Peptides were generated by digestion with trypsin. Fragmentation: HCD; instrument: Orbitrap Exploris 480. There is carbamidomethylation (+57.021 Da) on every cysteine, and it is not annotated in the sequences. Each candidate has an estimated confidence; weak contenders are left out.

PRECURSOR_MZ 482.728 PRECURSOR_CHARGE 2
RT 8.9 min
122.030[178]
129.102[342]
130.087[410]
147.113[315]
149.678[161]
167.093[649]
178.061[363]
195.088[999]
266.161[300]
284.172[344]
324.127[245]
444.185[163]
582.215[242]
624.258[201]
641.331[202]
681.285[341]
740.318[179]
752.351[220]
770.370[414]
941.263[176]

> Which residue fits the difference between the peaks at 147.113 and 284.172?
Delta = 137.059; match: histidine (H) (residue mass 137.059).

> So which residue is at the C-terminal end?
K (lysine).

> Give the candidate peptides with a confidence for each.
GHEEEVHK [99%]

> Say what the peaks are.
{"b_2": 195.088, "a_2": 167.093, "y_6": 770.370, "y_1-NH3": 130.087, "y_2": 284.172, "y_1-H2O": 129.102, "b_6": 681.285, "y_1": 147.113, "y_2-H2O": 266.161, "b_3": 324.127, "b_5": 582.215, "y_6-H2O": 752.351, "y_5": 641.331}

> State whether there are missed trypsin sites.
The peptide contains none.

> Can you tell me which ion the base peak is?
That's b_2 at m/z 195.088, in other words the first 2 residues (GH), charge 1+.

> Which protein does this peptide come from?
Uncharacterized protein LOC113505338 (LOC113505338, A0A7E5WSI6), residues 284 to 291.

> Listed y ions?
y1, y2, y5 and y6.